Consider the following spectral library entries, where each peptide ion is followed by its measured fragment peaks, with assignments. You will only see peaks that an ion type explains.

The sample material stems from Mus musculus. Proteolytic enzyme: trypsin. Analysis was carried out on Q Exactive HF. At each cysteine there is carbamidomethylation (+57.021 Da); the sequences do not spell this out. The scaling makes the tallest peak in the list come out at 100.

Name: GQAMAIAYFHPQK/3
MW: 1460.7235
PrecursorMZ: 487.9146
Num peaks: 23
104.05 15 M immonium
110.07 32 H immonium
120.08 34 F immonium
129.10 26 y1-H2O
130.09 12 y1-NH3
136.08 70 Y immonium
147.11 13 y1
158.09 12 a2
169.06 67 b2-NH3
186.09 100 b2
256.16 6 AIA internal
257.12 27 b3
274.12 42 AMA internal
372.22 61 y3
448.20 16 YFH internal
491.27 6 y4-H2O
509.28 15 y4
519.23 15 AYFH internal
656.35 18 y5
819.41 33 y6
890.45 69 y7
1003.53 14 y8
1074.57 13 y9
Confidence in the match: 0.99

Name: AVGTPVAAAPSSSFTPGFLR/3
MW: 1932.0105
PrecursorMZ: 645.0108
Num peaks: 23
120.08 84 F immonium
143.12 31 a2
169.13 12 PV-CO internal
171.11 41 b2
175.12 8 y1
197.13 11 PV internal
207.11 68 SF-CO internal
228.13 8 b3
235.11 10 SF internal
268.17 14 PVA internal
295.18 9 y5++
329.18 10 b4
339.20 26 PVAA internal
410.24 10 PVAAA internal
492.29 12 y4
589.35 100 y5
598.31 8 y11++
690.40 15 y6
720.40 11 b9-H2O
837.46 9 y7
1011.52 11 y9
1177.60 8 y11-H2O
1195.61 23 y11
Confidence in the match: 0.99